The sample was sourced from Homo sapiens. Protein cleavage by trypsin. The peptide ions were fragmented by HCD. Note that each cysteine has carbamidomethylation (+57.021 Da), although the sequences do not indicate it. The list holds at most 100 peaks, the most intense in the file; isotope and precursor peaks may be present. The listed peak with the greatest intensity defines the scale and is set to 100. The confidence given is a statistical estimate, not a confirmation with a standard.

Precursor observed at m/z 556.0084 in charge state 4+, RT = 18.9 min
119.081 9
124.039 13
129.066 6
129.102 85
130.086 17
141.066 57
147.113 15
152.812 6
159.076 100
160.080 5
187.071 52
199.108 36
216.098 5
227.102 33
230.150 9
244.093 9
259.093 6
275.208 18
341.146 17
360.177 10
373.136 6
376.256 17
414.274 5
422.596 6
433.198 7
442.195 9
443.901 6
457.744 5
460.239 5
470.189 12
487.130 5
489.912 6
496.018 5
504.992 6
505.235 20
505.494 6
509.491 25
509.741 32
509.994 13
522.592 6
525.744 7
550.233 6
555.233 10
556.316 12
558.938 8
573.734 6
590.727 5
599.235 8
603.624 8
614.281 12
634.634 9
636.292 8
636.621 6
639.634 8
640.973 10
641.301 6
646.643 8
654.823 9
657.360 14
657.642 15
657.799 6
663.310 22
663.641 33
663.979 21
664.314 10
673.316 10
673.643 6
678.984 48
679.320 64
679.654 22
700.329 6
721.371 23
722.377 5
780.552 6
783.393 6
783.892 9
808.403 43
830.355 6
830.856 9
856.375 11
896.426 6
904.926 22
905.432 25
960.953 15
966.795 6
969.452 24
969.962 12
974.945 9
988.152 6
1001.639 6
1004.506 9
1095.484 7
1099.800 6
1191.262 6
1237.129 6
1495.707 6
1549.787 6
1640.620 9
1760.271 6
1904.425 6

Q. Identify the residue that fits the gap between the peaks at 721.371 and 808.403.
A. Spacing 87.032 -> serine (S), residue mass 87.032.

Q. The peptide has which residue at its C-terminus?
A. Residue: lysine (K).

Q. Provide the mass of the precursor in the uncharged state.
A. Evaluating 4 × (m/z − 1.00728) gives 2220.004 Da.

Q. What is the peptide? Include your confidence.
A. GEPENEEKEENKSSEETKK - 0.99

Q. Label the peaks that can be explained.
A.
| m/z | ion |
|---|---|
| 159.076 | a2 |
| 129.102 | y1-H2O |
| 679.320 | y17(3+) isotope |
| 187.071 | b2 |
| 678.984 | y17(3+) |
| 808.403 | y7 |
| 509.741 | y17(4+) isotope |
| 509.491 | y17(4+) |
| 905.432 | y15(2+) isotope |
| 969.452 | y16(2+) |
| 721.371 | y6 |
| 904.926 | y15(2+) |
| 679.654 | y17(3+) 2nd isotope |
| 275.208 | y2 |
| 130.086 | y1-NH3 |
| 341.146 | int(PEN) |
| 376.256 | y3 |
| 147.113 | y1 |
| 509.994 | y17(4+) 2nd isotope |
| 969.962 | y16(2+) isotope |
| 470.189 | int(EPEN) |
| 654.823 | y11(2+) |
| 783.892 | y13(2+) isotope |
| 599.235 | int(PENEE) |
| 646.643 | y16(3+) |
| 603.624 | y15(3+) |
| 522.592 | y13(3+) |
| 783.393 | y13(2+) |
| 373.136 | int(ENE) |
| 896.426 | y15-NH3(2+) |
| 460.239 | y8-NH3(2+) |
| 722.377 | y6 isotope |
| 160.080 | a2 isotope |